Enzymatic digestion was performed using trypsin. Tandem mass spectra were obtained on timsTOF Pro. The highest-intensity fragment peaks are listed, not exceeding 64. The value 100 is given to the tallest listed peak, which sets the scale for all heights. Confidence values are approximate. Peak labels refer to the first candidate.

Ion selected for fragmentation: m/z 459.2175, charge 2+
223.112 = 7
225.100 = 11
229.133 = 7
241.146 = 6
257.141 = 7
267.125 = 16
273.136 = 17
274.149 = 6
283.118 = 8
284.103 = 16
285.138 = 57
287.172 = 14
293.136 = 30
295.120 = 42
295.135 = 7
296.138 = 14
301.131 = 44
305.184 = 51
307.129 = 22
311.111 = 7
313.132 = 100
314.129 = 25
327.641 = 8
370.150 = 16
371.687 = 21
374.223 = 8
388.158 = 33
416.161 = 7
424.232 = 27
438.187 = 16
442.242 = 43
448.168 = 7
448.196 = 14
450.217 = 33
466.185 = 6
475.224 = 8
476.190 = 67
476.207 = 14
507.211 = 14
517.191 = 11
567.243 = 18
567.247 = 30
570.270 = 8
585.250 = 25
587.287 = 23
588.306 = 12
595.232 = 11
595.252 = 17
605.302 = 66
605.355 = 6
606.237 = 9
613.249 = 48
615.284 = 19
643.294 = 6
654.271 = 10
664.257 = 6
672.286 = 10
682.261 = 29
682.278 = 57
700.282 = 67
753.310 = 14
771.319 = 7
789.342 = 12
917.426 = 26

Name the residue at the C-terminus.
Lysine, symbol K.

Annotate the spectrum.
305.184  y3 +SAK
442.242  y4 +H
605.302  y5 +Y
371.687  y6^2 +H
313.132  b2 +[+27.9949]-FH
476.190  b3 +Y
613.249  b4 +H
307.129  b4^2
700.282  b5 +S
771.319  b6 +A
287.172  y3-18
424.232  y4-18
587.287  y5-18
295.120  b2-18
595.232  b4-18
682.278  b5-18
753.310  b6-18
285.138  a2
448.196  a3
672.286  a5
450.217  precursor-18^2
917.426  precursor
225.100  internal-HS
273.136  internal-HY-28
301.131  internal-HY
370.150  internal-YHS-18
388.158  internal-YHS
438.187  internal-HYH

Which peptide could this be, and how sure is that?
[+27.9949]-FHYHSAK - 0.90

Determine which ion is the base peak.
For m/z 313.132, the assignment is b2: the first 2 residues (FH), charge 1+.

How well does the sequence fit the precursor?
Taking 459.2169 as the calculated m/z, the error equals +1.4 ppm.

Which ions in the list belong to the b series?
b2, b3, b4, b5 and b6.

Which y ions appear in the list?
y3, y4, y5 and y6.